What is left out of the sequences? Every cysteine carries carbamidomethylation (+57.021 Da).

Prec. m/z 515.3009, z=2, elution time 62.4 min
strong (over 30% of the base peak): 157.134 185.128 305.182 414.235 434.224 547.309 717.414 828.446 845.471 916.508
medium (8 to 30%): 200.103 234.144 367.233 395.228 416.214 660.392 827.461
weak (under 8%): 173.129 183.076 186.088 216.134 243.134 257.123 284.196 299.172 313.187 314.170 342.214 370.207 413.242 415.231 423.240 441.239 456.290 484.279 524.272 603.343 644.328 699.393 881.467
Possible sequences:
* LAQGLIEASK 99%
Modifications: none
Chemical formula: C45H80N12O15
Theoretical neutral mass: 1028.5866 Da
Precursor error: +0.6 ppm
Backbone bonds with an ion: 8 of 9
Protein match: Succinate--CoA ligase [ADP-forming] subunit beta (sucC, O67546)
Residues: 324-333
Species: Aquifex aeolicus
Order not fixed by the main ion series: S9-K10
Fragment ions: 234.144 -> y2; 305.182 -> y3; 434.224 -> y4; 547.309 -> y5; 660.392 -> y6; 717.414 -> y7; 845.471 -> y8; 423.240 -> y8(2+); 916.508 -> y9; 185.128 -> b2; 313.187 -> b3; 370.207 -> b4; 216.134 -> y2-H2O; 416.214 -> y4-H2O; 827.461 -> y8-H2O; 828.446 -> y8-NH3; 414.235 -> y8-H2O(2+); 157.134 -> a2; 342.214 -> a4; 186.088 -> int QG; 200.103 -> int AQ; 243.134 -> int IE; 257.123 -> int AQG; 284.196 -> int GLI; 299.172 -> int QGL; 314.170 -> int IEA; 413.242 -> int GLIE

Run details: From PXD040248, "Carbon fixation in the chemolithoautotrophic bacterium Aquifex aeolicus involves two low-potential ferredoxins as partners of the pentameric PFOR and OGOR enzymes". Sampled organism(s): Aquifex aeolicus. The proteins had been digested by trypsin. Fragment spectra were generated by HCD and measured on Q Exactive.